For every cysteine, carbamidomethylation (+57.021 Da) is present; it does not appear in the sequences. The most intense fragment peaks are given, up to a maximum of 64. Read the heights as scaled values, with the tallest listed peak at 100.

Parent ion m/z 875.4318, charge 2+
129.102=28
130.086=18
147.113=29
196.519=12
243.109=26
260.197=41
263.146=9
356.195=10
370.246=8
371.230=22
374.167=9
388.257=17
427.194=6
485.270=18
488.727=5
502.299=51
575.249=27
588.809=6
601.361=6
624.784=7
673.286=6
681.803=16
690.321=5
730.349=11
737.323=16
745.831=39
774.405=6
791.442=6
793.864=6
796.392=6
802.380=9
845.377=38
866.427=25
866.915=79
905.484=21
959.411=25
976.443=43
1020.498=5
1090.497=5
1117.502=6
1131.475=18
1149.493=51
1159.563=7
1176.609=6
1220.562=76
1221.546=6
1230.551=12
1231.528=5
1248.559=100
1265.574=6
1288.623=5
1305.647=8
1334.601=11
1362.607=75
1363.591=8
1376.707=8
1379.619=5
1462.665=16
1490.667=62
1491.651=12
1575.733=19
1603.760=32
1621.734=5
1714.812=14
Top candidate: ASNTAERDNW[Trp->Kynurenin]VNQLK
Posterior probability: 0.90
Formula: C72H116N24O27 | Precursor error: +2.8 ppm | Bond coverage: 12 of 14 | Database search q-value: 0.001 | Precursor neutral mass: 1748.849 Da | Order taken from the database: A1-S2, N3-T4
Peaks accounted for: 147.11 (y1) | 260.20 (y2) | 388.26 (y3) | 502.30 (y4) | 601.36 (y5) | 791.44 (y6) | 905.48 (y7) | 1020.50 (y8) | 1176.61 (y9) | 588.81 (y9++) | 1305.65 (y10) | 1376.71 (y11) | 796.39 (y13++) | 374.17 (b4) | 730.35 (b7) | 845.38 (b8) | 959.41 (b9) | 1149.49 (b10) | 575.25 (b10++) | 1248.56 (b11) | 624.78 (b11++) | 1362.61 (b12) | 681.80 (b12++) | 1490.67 (b13) | 745.83 (b13++) | 1603.76 (b14) | 802.38 (b14++) | 129.10 (y1-H2O) | 130.09 (y1-NH3) | 370.25 (y3-H2O) | 371.23 (y3-NH3) | 485.27 (y4-NH3) | 774.41 (y6-NH3) | 1288.62 (y10-NH3) | 427.19 (b5-H2O) | 1131.48 (b10-H2O) | 1230.55 (b11-H2O) | 1231.53 (b11-NH3) | 673.29 (b12-NH3++) | 737.32 (b13-NH3++) | 793.86 (b14-NH3++) | 1220.56 (a11) | 1334.60 (a12) | 1462.67 (a13) | 866.43 (precursor-H2O++) | 866.92 (precursor-NH3++) | 243.11 (int(NQ)) | 356.20 (int(NQL))

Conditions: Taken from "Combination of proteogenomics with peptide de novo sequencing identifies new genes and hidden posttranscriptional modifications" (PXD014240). Source species: Sordaria macrospora. Protein digestion was performed with trypsin.